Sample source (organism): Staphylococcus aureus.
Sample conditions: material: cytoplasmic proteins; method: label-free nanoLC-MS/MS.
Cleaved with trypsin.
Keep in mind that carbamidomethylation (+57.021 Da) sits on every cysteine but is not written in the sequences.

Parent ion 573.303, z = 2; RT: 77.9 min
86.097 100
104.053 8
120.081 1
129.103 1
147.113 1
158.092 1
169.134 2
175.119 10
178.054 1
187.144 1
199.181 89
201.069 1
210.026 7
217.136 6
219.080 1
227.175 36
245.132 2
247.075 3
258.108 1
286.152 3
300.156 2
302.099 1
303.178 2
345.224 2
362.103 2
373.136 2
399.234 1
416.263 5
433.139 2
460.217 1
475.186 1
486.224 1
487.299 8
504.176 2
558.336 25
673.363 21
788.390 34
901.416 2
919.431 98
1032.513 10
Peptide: IIMDDAAIQR
Probability correct: 0.99
Modified residues: none; Calculated mass: 1144.5910 Da; Matched intensity: 95%; Bonds covered: 9 of 9; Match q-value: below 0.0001; Species: Staphylococcus aureus; Precursor neutral mass: 1144.591 Da; Order taken from the database: none
Interpreted peaks:
175.119,y1 +R
303.178,y2 +Q
416.263,y3 +I
487.299,y4 +A
558.336,y5 +A
673.363,y6 +D
788.390,y7 +D
919.431,y8 +M
460.217,y8^2+
1032.513,y9 +I
227.175,b2 +II
158.092,y1-NH3
286.152,y2-NH3
399.234,y3-NH3
901.416,y8-H2O
199.181,a2
217.136,internal IM-CO
219.080,internal MD-CO
245.132,internal IM
247.075,internal MD
258.108,internal DAA
302.099,internal DDA
362.103,internal MDD
373.136,internal DDAA
433.139,internal MDDA
475.186,internal IMDD
86.097,Imm-L/I
104.053,Imm-M